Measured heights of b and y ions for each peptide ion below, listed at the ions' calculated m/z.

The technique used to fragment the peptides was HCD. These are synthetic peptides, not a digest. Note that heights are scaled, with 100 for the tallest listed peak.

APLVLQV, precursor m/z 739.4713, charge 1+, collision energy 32
Mz 169.10 Int 38 b2
Mz 246.14 Int 16 y2
Mz 282.18 Int 92 b3
Mz 359.23 Int 12 y3
Mz 381.25 Int 100 b4
Mz 458.30 Int 3 y4
Mz 494.33 Int 46 b5
Mz 622.39 Int 25 b6
Mz 668.43 Int 6 y6

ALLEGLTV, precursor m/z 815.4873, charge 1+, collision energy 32
Mz 185.13 Int 75 b2
Mz 219.13 Int 45 y2
Mz 298.21 Int 67 b3
Mz 332.22 Int 5 y3
Mz 427.26 Int 21 b4
Mz 484.28 Int 100 b5
Mz 518.28 Int 12 y5
Mz 597.36 Int 31 b6
Mz 631.37 Int 10 y6
Mz 698.41 Int 15 b7

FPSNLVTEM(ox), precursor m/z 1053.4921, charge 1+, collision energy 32
Mz 166.05 Int 28 y1
Mz 245.13 Int 18 b2
Mz 295.10 Int 12 y2
Mz 332.16 Int 12 b3
Mz 396.14 Int 28 y3
Mz 446.20 Int 52 b4
Mz 559.29 Int 100 b5
Mz 608.30 Int 5 y5
Mz 658.36 Int 59 b6
Mz 759.40 Int 14 b7
Mz 888.45 Int 12 b8
Mz 906.42 Int 7 y8

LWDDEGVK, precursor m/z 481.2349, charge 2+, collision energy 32
Mz 147.11 Int 11 y1
Mz 246.18 Int 5 y2
Mz 300.17 Int 10 b2
Mz 303.20 Int 21 y3
Mz 432.25 Int 26 y4
Mz 547.27 Int 19 y5
Mz 662.30 Int 100 y6
Mz 848.38 Int 68 y7

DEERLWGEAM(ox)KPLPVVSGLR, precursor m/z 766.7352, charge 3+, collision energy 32
Mz 175.12 Int 4 y1
Mz 245.08 Int 2 b2
Mz 345.22 Int 1 y3
Mz 364.23 Int 12 y7^2+
Mz 432.26 Int 3 y4
Mz 469.30 Int 2 y9^2+
Mz 508.23 Int 3 b8^2+
Mz 530.22 Int 4 b4
Mz 531.32 Int 7 y5
Mz 533.34 Int 7 y10^2+
Mz 543.75 Int 3 b9^2+
Mz 606.86 Int 2 y11^2+
Mz 630.39 Int 4 y6
Mz 642.38 Int 3 y12^2+
Mz 643.30 Int 5 b5
Mz 727.45 Int 72 y7
Mz 729.84 Int 4 b12^2+
Mz 735.41 Int 1 y14^2+
Mz 786.38 Int 6 b13^2+
Mz 828.45 Int 2 y15^2+
Mz 829.38 Int 12 b6
Mz 840.53 Int 9 y8
Mz 886.41 Int 4 b7
Mz 937.58 Int 100 y9
Mz 1015.45 Int 18 b8
Mz 1065.68 Int 5 y10
Mz 1086.49 Int 18 b9
Mz 1233.52 Int 19 b10
Mz 1361.62 Int 5 b11

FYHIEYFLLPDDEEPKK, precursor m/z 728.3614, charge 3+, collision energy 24
Mz 147.11 Int 3 y1
Mz 311.14 Int 2 b2
Mz 372.26 Int 7 y3
Mz 448.20 Int 3 b3
Mz 479.23 Int 81 y8^2+
Mz 500.73 Int 7 b7^2+
Mz 535.77 Int 13 y9^2+
Mz 557.27 Int 15 b8^2+
Mz 561.28 Int 3 b4
Mz 613.82 Int 6 b9^2+
Mz 630.35 Int 3 y5
Mz 690.32 Int 4 b5
Mz 719.86 Int 5 b11^2+
Mz 745.37 Int 5 y6
Mz 747.38 Int 1 y12^2+
Mz 853.39 Int 6 b6
Mz 860.40 Int 6 y7
Mz 868.44 Int 3 y14^2+
Mz 936.97 Int 3 y15^2+
Mz 957.45 Int 100 y8
Mz 1000.46 Int 23 b7
Mz 1070.54 Int 8 y9
Mz 1113.54 Int 47 b8
Mz 1183.62 Int 2 y10
Mz 1226.62 Int 15 b9

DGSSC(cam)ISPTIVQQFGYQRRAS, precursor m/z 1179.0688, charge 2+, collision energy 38
Mz 173.06 Int 6 b2
Mz 260.09 Int 31 b3
Mz 333.19 Int 14 y3
Mz 347.12 Int 16 b4
Mz 507.15 Int 20 b5
Mz 620.23 Int 6 b6
Mz 670.35 Int 9 y11^2+
Mz 707.27 Int 5 b7
Mz 726.89 Int 10 y12^2+
Mz 825.94 Int 37 y14^2+
Mz 837.43 Int 6 y7
Mz 869.46 Int 23 y15^2+
Mz 926.00 Int 7 y16^2+
Mz 984.50 Int 9 y8
Mz 1006.01 Int 7 y17^2+
Mz 1049.53 Int 7 y18^2+
Mz 1091.03 Int 5 b19^2+
Mz 1112.56 Int 25 y9
Mz 1121.56 Int 100 y20^2+
Mz 1126.55 Int 6 b20^2+
Mz 1240.62 Int 7 y10

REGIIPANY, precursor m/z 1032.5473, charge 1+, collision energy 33
Mz 286.15 Int 25 b2
Mz 296.12 Int 20 y2
Mz 343.17 Int 7 b3
Mz 367.16 Int 7 y3
Mz 456.26 Int 21 b4
Mz 464.21 Int 100 y4
Mz 569.34 Int 59 b5
Mz 577.30 Int 15 y5
Mz 737.43 Int 16 b7
Mz 851.47 Int 52 b8

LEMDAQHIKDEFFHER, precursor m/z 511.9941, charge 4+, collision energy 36
Mz 175.12 Int 52 y1
Mz 221.11 Int 33 y3^2+
Mz 243.13 Int 65 b2
Mz 294.65 Int 16 y4^2+
Mz 304.16 Int 39 y2
Mz 368.18 Int 22 y5^2+
Mz 432.70 Int 8 y6^2+
Mz 441.22 Int 90 y3
Mz 453.23 Int 10 y10^3+
Mz 519.59 Int 18 y12^3+
Mz 554.26 Int 30 y8^2+
Mz 557.93 Int 20 y13^3+
Mz 588.29 Int 100 y4
Mz 601.61 Int 10 y14^3+
Mz 610.81 Int 23 y9^2+
Mz 679.34 Int 80 y10^2+
Mz 735.36 Int 81 y5
Mz 743.37 Int 9 y11^2+
Mz 778.88 Int 24 y12^2+
Mz 836.40 Int 69 y13^2+
Mz 864.40 Int 47 y6
Mz 979.43 Int 78 y7
Mz 1107.52 Int 86 y8
Mz 1220.61 Int 33 y9
Mz 1357.66 Int 9 y10

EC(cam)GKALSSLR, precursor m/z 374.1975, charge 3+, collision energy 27
Mz 175.12 Int 12 y1
Mz 188.12 Int 1 y3^2+
Mz 231.64 Int 4 y4^2+
Mz 288.20 Int 12 y2
Mz 290.08 Int 2 b2
Mz 375.24 Int 35 y3
Mz 387.75 Int 3 y7^2+
Mz 416.26 Int 13 y8^2+
Mz 417.19 Int 2 b8^2+
Mz 462.27 Int 100 y4
Mz 496.27 Int 12 y9^2+
Mz 546.23 Int 1 b5
Mz 575.35 Int 14 y5
Mz 646.39 Int 21 y6

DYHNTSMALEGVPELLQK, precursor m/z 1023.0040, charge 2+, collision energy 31
Mz 275.17 Int 13 y2
Mz 388.26 Int 21 y3
Mz 416.16 Int 44 b3
Mz 501.34 Int 11 y4
Mz 530.20 Int 20 b4
Mz 610.26 Int 8 b11^2+
Mz 631.25 Int 20 b5
Mz 718.28 Int 10 b6
Mz 727.43 Int 100 y6
Mz 849.32 Int 11 b7
Mz 883.52 Int 21 y8
Mz 883.96 Int 19 y16^2+
Mz 920.36 Int 27 b8
Mz 1012.57 Int 15 y9
Mz 1033.44 Int 16 b9
Mz 1125.65 Int 10 y10
Mz 1162.48 Int 21 b10
Mz 1196.69 Int 14 y11
Mz 1219.50 Int 27 b11
Mz 1318.57 Int 40 b12
Mz 1414.76 Int 16 y13
Mz 1515.81 Int 13 y14
Mz 1629.85 Int 14 y15

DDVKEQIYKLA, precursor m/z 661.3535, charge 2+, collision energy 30
Mz 203.14 Int 44 y2
Mz 231.06 Int 23 b2
Mz 330.13 Int 14 b3
Mz 331.23 Int 47 y3
Mz 458.22 Int 5 b4
Mz 494.30 Int 22 y4
Mz 496.79 Int 29 y8^2+
Mz 546.33 Int 55 y9^2+
Mz 560.29 Int 15 b9^2+
Mz 587.27 Int 23 b5
Mz 603.84 Int 7 y10^2+
Mz 616.83 Int 100 b10^2+
Mz 715.33 Int 25 b6
Mz 828.41 Int 69 b7
Mz 864.48 Int 32 y7
Mz 991.47 Int 69 b8
Mz 1119.57 Int 29 b9